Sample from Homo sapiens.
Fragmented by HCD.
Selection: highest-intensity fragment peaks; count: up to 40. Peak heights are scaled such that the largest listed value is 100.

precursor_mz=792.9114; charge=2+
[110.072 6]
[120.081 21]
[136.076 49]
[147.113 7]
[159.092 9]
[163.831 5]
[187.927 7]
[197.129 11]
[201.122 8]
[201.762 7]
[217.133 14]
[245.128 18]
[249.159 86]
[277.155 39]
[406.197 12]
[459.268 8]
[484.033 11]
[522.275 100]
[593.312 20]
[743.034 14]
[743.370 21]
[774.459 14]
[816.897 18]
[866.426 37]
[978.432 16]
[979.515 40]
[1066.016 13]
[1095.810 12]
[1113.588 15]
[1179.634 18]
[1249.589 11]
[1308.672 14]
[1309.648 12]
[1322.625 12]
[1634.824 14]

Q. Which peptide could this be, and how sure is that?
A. YLESLLC[+57.0215]LAPFMK (confidence 0.99)

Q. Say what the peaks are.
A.
y1: 147.113
y4: 522.275
y5: 593.312
y7: 866.426
y8: 979.515
y10: 1179.634
y11: 1308.672
b2: 277.155
b3: 406.197
a2: 249.159
internal SL: 201.122
internal PF-CO: 217.133
internal PF: 245.128
imm(F): 120.081
imm(Y): 136.076

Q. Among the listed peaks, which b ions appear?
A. b2 and b3.

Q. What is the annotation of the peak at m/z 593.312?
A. Peak m/z 593.312 -> y5: the last 5 residues (APFMK), charge 1+.